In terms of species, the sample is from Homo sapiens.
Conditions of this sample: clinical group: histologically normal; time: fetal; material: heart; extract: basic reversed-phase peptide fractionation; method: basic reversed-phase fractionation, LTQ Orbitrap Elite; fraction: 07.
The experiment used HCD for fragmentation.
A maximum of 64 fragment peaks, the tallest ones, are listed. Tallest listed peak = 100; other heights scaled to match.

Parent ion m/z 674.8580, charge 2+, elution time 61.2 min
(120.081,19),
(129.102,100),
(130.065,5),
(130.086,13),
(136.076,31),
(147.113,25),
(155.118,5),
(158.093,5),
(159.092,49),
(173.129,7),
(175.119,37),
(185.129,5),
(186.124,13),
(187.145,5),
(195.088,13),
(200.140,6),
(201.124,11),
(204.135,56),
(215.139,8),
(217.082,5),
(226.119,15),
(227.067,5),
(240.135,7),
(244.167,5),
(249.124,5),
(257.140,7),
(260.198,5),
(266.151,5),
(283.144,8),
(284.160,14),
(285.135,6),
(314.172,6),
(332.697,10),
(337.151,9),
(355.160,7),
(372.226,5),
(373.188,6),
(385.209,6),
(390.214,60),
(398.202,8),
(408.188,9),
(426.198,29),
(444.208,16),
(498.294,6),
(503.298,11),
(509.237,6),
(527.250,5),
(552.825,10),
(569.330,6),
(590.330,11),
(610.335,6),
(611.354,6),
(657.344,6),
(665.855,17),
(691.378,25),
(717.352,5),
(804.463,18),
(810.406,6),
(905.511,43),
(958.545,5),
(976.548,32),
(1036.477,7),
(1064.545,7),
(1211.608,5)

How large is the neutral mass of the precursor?
Taking the proton mass 1.00728 off the m/z and then multiplying by 2 gives 1347.701 Da.

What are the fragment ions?
  147.113 y1
  204.135 y2
  390.214 y3
  503.298 y4
  590.330 y5
  691.378 y6
  804.463 y7
  905.511 y8
  976.548 y9
  552.825 y10^2
  610.335 y11^2
  444.208 b4
  129.102 y1-H2O
  130.086 y1-NH3
  186.124 y2-H2O
  373.188 y3-NH3
  958.545 y9-H2O
  227.067 b2-H2O
  355.160 b3-H2O
  426.198 b4-H2O
  527.250 b5-H2O
  217.082 a2
  665.855 parent-H2O^2
  173.129 internal-SL-CO
  187.145 internal-TI-CO
  200.140 internal-KA
  201.124 internal-SL
  215.139 internal-TI
  159.092 Imm-W

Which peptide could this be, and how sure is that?
#1 EDKATITSLWGK (prob. 99%)

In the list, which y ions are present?
y1, y2, y3, y4, y5, y6, y7, y8, y9, y10 and y11.

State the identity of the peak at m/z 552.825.
What appears at m/z 552.825 is y10^2, namely the last 10 residues (KATITSLWGK), charge 2+.

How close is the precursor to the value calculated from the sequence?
-1.5 ppm, based on a calculated m/z of 674.8590.